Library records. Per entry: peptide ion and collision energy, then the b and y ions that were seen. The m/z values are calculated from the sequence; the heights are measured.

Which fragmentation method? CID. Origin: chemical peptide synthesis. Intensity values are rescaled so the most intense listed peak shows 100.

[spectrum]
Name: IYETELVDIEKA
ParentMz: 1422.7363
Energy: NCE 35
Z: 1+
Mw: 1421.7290
MZ | Height | label
--- | --- | ---
406.197 | 5 | b3
460.277 | 6 | y4
507.245 | 7 | b4
575.304 | 44 | y5
636.288 | 15 | b5
674.372 | 23 | y6
749.372 | 61 | b6
787.456 | 43 | y7
848.440 | 55 | b7
916.499 | 7 | y8
963.467 | 100 | b8
1017.546 | 36 | y9
1076.551 | 48 | b9
1146.589 | 26 | y10
1205.594 | 28 | b10
1309.652 | 17 | y11
1333.689 | 14 | b11

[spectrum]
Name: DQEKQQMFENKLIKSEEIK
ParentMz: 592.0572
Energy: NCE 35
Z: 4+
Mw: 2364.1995
MZ | Height | label
--- | --- | ---
244.093 | 6 | b2
245.141 | 2 | y6^3
260.197 | 14 | y2
315.148 | 1 | b5^2
373.135 | 3 | b3
379.177 | 4 | b6^2
389.239 | 3 | y3
401.243 | 2 | y10^3
444.698 | 3 | b7^2
469.550 | 2 | b11^3
480.292 | 2 | y8^2
493.280 | 7 | y12^3
501.230 | 3 | b4
507.245 | 1 | b12^3
518.282 | 4 | y4
536.960 | 5 | y13^3
544.340 | 3 | y9^2
544.940 | 2 | b13^3
579.647 | 9 | y14^3
582.753 | 3 | b9^2
601.361 | 4 | y10^2
605.314 | 7 | y5
616.649 | 7 | b15^3
622.333 | 3 | y15^3
629.289 | 4 | b5
639.775 | 2 | b10^2
659.663 | 4 | b16^3
665.031 | 15 | y16^3
665.882 | 28 | y11^2
702.677 | 38 | b17^3
703.822 | 35 | b11^2
708.045 | 100 | y17^3
733.409 | 6 | y6
739.417 | 69 | y12^2
740.372 | 30 | b18^3
750.731 | 4 | y18^3
757.348 | 11 | b6
760.364 | 7 | b12^2
804.937 | 22 | y13^2
816.906 | 19 | b13^2
846.493 | 2 | y7
868.966 | 4 | y14^2
880.954 | 1 | b14^2
888.388 | 4 | b7
924.470 | 3 | b15^2
932.995 | 5 | y15^2
959.577 | 2 | y8
988.991 | 2 | b16^2

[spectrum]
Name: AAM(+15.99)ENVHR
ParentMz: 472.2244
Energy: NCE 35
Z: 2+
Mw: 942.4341
MZ | Height | label
--- | --- | ---
143.081 | 1 | b2
175.119 | 20 | y1
290.117 | 6 | b3
312.178 | 35 | y2
327.670 | 1 | y5^2
401.187 | 100 | y6^2
411.246 | 14 | y3
419.159 | 5 | b4
436.706 | 32 | y7^2
525.289 | 20 | y4
533.202 | 3 | b5
632.271 | 11 | b6
654.332 | 35 | y5
769.330 | 20 | b7
801.367 | 10 | y6